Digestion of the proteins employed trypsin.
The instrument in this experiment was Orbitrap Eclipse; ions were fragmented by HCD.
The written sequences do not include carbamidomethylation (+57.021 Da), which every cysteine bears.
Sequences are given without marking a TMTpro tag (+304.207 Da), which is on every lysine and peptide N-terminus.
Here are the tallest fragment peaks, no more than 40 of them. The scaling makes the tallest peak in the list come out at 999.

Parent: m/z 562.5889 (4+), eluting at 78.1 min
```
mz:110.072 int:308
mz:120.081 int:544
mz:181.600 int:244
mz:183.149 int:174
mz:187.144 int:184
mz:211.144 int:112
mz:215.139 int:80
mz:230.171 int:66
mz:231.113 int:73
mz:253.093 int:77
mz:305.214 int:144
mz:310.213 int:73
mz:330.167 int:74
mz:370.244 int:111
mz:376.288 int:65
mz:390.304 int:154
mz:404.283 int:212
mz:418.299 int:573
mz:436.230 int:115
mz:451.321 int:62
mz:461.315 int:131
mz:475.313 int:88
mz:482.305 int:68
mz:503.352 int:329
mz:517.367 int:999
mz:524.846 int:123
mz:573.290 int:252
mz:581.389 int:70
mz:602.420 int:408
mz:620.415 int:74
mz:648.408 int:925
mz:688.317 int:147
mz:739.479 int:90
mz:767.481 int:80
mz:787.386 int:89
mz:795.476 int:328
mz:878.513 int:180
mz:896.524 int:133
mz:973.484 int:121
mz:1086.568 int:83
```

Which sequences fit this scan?
* VVVHPLVLLSVVDHFNR | almost certain

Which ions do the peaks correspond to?
ion	m/z
H immonium	110.07
F immonium	120.08
intact tag	305.21
internal-PLV	310.21
b(4)++	370.24
a(1)	376.29
b(1)	404.28
y(3)	436.23
b(6)++	475.31
b(2)	503.35
b(7)++	524.85
y(4)	573.29
b(8)++	581.39
b(3)	602.42
y(5)	688.32
b(4)	739.48
y(6)	787.39
y(8)	973.48
y(9)	1086.57